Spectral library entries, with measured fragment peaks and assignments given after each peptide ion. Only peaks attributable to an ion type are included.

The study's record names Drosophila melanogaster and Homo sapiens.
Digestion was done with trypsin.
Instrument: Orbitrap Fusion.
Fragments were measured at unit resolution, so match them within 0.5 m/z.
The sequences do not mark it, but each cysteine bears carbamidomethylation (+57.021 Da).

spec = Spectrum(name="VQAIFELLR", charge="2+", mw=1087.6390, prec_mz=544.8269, mz=np.array([120.09,175.09,211.12,228.10,282.06,288.11,299.16,401.31,486.34,513.37,530.29,531.16,677.31,678.26,790.37,791.38,861.40,862.39,972.47]), ab=np.array([14,7,16,43,3,4,26,11,17,3,10,3,37,13,20,10,100,40,6]), annotation=["imm. F","y1+","b2-NH3+","b2+","b3-NH3+","y2+","b3+","y3+","y8-H2O++","y4-NH3+","y4+","y4+ 13C","y5+","y5+ 13C","y6+","y6+ 13C","y7+","y7+ 13C","y8-NH3+"])
Probability: 99%

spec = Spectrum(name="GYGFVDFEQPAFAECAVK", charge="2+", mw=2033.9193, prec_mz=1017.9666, mz=np.array([120.11,136.05,147.10,193.08,221.11,229.10,278.09,397.11,425.12,426.09,477.17,478.16,496.24,524.15,606.23,621.14,639.13,677.22,678.22,824.33,825.23,895.33,897.28,992.36,993.36,1103.42,1104.40,1120.42,1121.42,1249.46,1250.44,1511.56]), ab=np.array([35,14,11,13,17,8,41,37,20,7,23,9,24,11,14,8,9,23,12,16,9,7,7,100,70,20,16,15,10,9,8,6]), annotation=["imm. F","imm. Y","y1+","a2+","b2+","y2-NH3+","b3+","a4+","b4+","b4+ 13C","y4+","y4+ 13C","a5+","b5+","y5+","b6-H2O+","b6+","y6+","y6+ 13C","y7+","y7+ 13C","y8+","b8-H2O+","y9+","y9+ 13C","y10-NH3+","y10-NH3+ 13C","y10+","y10+ 13C","y11+","y11+ 13C","y13+"])
Probability: 99%

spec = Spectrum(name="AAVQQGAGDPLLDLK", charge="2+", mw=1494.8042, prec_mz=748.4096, mz=np.array([129.08,143.03,147.06,242.16,260.17,370.20,375.15,488.20,498.17,555.17,618.96,698.39,699.34,739.35,813.33,870.38,871.33,941.43,998.44,999.48,1126.50,1127.49,1237.54]), ab=np.array([22,20,20,27,22,19,25,17,11,10,51,100,27,12,11,35,19,18,73,34,21,11,9]), annotation=["y1-H2O+","b2+","y1+","b3+ or y2-H2O+","y2+","b4+","y3+","y4+","b5+","b6+","y12-H2O++","y6+","y6+ 13C","precursor-H2O++","y7+","y8+","y8+ 13C","y9+","y10+","y10+ 13C","y11+","y11+ 13C","y12-NH3+"])
Probability: 99%

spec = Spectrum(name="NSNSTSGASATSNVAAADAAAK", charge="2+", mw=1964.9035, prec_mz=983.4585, mz=np.array([129.04,147.04,202.06,218.17,289.13,316.06,360.21,386.07,403.08,475.27,486.03,546.13,547.11,574.01,617.27,688.24,702.17,787.41,877.22,901.30,974.33,988.37,1089.38,1160.35,1161.30,1247.50,1248.34]), ab=np.array([20,49,44,29,30,29,27,18,19,64,67,88,20,22,55,100,37,37,22,23,29,21,51,40,21,48,21]), annotation=["y1-H2O+","y1+","b2+","y2+","y3+","b3+","y4+","b4-NH3+","b4+","y5+","b5-H2O+","y6+","y6+ 13C","b6-NH3+","y7+","y8+","b8-NH3+","y9+","b10+","y10+","precursor-H2O++","y11+","y12+","y13+","y13+ 13C","y14+","y14+ 13C"])
Probability: 99%

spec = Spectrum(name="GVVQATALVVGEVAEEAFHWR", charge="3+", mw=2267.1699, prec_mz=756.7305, mz=np.array([120.08,129.08,157.06,175.05,228.14,256.13,361.15,438.10,498.27,523.22,539.25,645.21,665.92,715.35,716.27,764.91,821.46,845.27,857.05,907.66,943.07,974.34,975.31,1007.42,1045.35,1046.38,1144.42,1330.43]), ab=np.array([25,100,86,31,90,50,35,24,48,25,24,23,85,67,50,47,48,33,41,95,84,62,41,34,83,55,29,56]), annotation=["imm. F","a2+","b2+","y1+","a3+","b3+","y2+","b5-NH3+ or y11-H2O+++","y3+ or b11++","y8++","b6-NH3+","y4+","y11++","y12++","y5+","y13++","y14++","y6+","y15++","y16++","y17++","y7+","y7+ 13C","y18++","y8+","y8+ 13C","y9+","y11+"])
Probability: 99%